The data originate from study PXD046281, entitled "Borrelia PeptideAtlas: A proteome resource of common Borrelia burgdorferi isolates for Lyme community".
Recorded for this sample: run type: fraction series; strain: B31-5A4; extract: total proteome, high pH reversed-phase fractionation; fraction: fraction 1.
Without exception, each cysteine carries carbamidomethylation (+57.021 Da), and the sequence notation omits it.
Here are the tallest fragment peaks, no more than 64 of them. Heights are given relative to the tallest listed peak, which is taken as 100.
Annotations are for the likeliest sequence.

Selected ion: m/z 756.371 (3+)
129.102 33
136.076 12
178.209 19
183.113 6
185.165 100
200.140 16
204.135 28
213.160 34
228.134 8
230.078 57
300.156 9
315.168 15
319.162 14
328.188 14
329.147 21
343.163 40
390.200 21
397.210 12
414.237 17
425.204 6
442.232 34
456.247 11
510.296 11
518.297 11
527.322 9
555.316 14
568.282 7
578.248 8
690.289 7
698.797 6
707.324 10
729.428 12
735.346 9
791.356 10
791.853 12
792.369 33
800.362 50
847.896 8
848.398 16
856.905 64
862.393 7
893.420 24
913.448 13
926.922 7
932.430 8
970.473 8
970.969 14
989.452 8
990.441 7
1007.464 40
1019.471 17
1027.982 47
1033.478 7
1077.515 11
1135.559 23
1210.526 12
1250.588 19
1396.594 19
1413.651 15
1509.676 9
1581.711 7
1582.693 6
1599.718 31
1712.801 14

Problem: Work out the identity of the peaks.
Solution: y1-H2O = 129.102; imm. Y = 136.076; a2 = 185.165; int(KA) = 200.140; y2 = 204.135; b2 = 213.160; int(NI) = 228.134; int(DN) = 230.078; int(IGE) = 300.156; int(KAD) = 315.168; y3 = 319.162; b3 = 328.188; int(VDN) = 329.147; int(DNI) = 343.163; y4 = 390.200; a4 = 414.237; b4-NH3 = 425.204; b4 = 442.232; int(DNII) = 456.247; y5 = 518.297; a5 = 527.322; b5 = 555.316; y11²⁺ = 568.282; y13²⁺ = 707.324; y7 = 735.346; y15-H2O²⁺ = 791.356; y15-NH3²⁺ = 791.853; y8 = 792.369; y15²⁺ = 800.362; y16-H2O²⁺ = 847.896; y16-NH3²⁺ = 848.398; y16²⁺ = 856.905; y9 = 893.420; y17²⁺ = 913.448; y18²⁺ = 970.473; y18²⁺ iso1 = 970.969; y10-H2O = 989.452; y10-NH3 = 990.441; y10 = 1007.464; y19-NH3²⁺ = 1019.471; y19²⁺ = 1027.982; y20²⁺ = 1077.515; y11 = 1135.559; y12 = 1250.588; y13 = 1413.651; y15-H2O = 1581.711; y15-NH3 = 1582.693; y15 = 1599.718; y16 = 1712.801

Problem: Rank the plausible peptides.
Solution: IVDNIIGEYDKNTGGCKADGK
Confidence: confident, 99%

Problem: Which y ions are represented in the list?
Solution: y2, y3, y4, y5, y7, y8, y9, y10, y11, y12, y13, y15, y16, y17, y18, y19 and y20.

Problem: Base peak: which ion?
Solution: m/z 185.165 is a2: the first 2 residues (IV), charge 1+, minus CO.

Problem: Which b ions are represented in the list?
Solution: b2, b3, b4 and b5.